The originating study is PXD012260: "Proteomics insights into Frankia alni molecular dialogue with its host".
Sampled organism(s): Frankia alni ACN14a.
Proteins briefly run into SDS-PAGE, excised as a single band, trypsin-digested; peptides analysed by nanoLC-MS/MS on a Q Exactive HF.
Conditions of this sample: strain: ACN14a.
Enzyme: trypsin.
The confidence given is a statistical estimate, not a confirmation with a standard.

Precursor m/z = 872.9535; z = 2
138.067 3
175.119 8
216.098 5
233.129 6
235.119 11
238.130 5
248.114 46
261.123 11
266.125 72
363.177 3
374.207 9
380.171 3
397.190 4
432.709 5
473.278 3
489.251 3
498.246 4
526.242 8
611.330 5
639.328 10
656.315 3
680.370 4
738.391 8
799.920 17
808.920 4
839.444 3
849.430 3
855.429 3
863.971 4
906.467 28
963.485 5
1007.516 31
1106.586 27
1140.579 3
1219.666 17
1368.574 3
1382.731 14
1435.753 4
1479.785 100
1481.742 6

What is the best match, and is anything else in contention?
GAHPYLVTPEYTVAAR
Match probability: 99%

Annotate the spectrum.
175.119 [y1 +R], 680.370 [y6], 906.467 [y8 +PE], 1007.516 [y9 +T], 1106.586 [y10 +V], 1219.666 [y11 +L], 1382.731 [y12 +Y], 1479.785 [y13 +P], 808.920 [y14++ +H], 266.125 [b3 +GAH], 363.177 [b4 +P], 526.242 [b5 +Y], 639.328 [b6 +L], 738.391 [b7 +V], 839.444 [b8 +T], 799.920 [y14-H2O++], 248.114 [b3-H2O], 656.315 [b12-H2O++], 1481.742 [b14-H2O], 238.130 [a3], 498.246 [a5], 611.330 [a6], 233.129 [internal-PY-CO], 235.119 [internal-HP], 261.123 [internal-PY], 374.207 [internal-PYL], 473.278 [internal-PYLV]

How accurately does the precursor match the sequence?
The error is -1.1 ppm relative to the theoretical m/z of 872.9545.

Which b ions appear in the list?
b3, b4, b5, b6, b7 and b8.